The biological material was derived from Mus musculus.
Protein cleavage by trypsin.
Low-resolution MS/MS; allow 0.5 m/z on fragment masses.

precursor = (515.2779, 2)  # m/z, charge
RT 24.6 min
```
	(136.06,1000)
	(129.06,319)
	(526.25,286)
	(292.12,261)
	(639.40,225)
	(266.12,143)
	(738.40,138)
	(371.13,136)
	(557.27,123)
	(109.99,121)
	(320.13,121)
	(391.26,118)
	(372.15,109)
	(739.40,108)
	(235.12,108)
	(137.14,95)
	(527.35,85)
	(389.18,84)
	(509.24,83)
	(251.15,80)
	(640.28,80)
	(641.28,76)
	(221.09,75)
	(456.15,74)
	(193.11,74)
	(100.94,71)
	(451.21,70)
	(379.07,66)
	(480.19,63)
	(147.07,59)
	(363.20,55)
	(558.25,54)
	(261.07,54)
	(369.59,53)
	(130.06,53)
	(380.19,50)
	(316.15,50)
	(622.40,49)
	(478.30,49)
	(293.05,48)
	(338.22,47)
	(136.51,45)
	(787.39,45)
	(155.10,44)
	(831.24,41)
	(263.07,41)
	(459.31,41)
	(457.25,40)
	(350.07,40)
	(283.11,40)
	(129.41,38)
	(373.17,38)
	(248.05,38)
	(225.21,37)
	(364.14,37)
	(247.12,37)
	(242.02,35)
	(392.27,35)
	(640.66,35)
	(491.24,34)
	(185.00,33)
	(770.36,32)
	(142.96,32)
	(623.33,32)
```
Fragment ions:
147.07: y1 +K
261.07: y2 +N
389.18: y3 +Q
526.25: y4 +H
639.40: y5 +L
320.13: y5(2+)
738.40: y6 +V
451.21: y7(2+) +Y
129.06: b2 +AG
292.12: b3 +Y
391.26: b4 +V
371.13: y3-H2O
509.24: y4-NH3
622.40: y5-NH3
363.20: a4
109.99: immonium H
136.06: immonium Y
392.27: b4 iso1
527.35: y4 iso1
640.28: y5 iso1
Ranking: {"AGYVLHQNK": "confident, 99%"}
Formula: C46H72N14O13; Error: +0.9 ppm; Source protein: Mannan-binding lectin serine protease 2 (Masp2, Q91WP0); Location: 169-177; Taxon: Mus musculus; Precursor neutral mass: 1028.541 Da